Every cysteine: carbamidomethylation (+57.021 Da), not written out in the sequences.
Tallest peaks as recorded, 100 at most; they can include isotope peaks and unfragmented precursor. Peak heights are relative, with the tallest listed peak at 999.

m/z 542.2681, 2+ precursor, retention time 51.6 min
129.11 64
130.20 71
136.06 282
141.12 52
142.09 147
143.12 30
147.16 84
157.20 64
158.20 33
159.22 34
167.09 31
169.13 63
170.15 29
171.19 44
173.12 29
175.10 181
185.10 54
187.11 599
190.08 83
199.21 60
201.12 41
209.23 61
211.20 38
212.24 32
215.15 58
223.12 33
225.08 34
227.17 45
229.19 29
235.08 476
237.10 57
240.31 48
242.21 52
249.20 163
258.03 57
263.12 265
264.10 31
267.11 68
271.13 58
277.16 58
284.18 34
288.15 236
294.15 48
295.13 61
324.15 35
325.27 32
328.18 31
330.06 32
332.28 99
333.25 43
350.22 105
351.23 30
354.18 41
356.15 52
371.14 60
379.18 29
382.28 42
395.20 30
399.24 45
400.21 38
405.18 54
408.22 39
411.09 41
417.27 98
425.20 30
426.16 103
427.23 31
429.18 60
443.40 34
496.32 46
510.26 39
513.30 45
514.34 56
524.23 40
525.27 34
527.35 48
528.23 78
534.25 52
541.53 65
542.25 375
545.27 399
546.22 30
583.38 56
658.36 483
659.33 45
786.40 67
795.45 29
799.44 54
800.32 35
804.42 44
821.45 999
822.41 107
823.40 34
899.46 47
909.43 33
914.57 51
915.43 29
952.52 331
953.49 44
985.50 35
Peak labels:
136.06  immonium Y
175.10  y1
235.08  a2
263.12  b2
271.13  y2-NH3
288.15  y2
399.24  y3-H2O
408.22  b3-H2O
417.27  y3
426.16  b3
427.23  b3 isotope
528.23  y4-NH3
545.27  y4
546.22  y4 isotope
658.36  y5
659.33  y5 isotope
804.42  y6-NH3
821.45  y6
822.41  y6 isotope
909.43  b7
952.52  y7
953.49  y7 isotope
Rank 1: MMYIQELR
ID confidence: confident
Lower-ranked matches: nothing close
Elemental formula: C47H78N12O13S2; Theoretical neutral mass: 1082.5253 Da; Share of listed intensity explained: 48%; Bonds covered: 7 of 7; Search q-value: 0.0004; Measured neutral mass: 1082.522 Da; Residues the ladder does not order: none

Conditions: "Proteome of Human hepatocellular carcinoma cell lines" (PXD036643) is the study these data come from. The sample derives from Homo sapiens. Conditions of this sample: run type: fraction series; strain: HCCLM3; material: cultured cells; health: hepatocellular carcinoma; medium: DMEM with 10% fetal bovine serum; extract: whole-cell lysate tryptic peptides, high-pH reversed-phase fractionated; fraction: 4. Protease for the digest: trypsin. Mass spectrometer Q Exactive HF, fragmentation HCD. The fragment scans are low resolution (about ±0.5 m/z).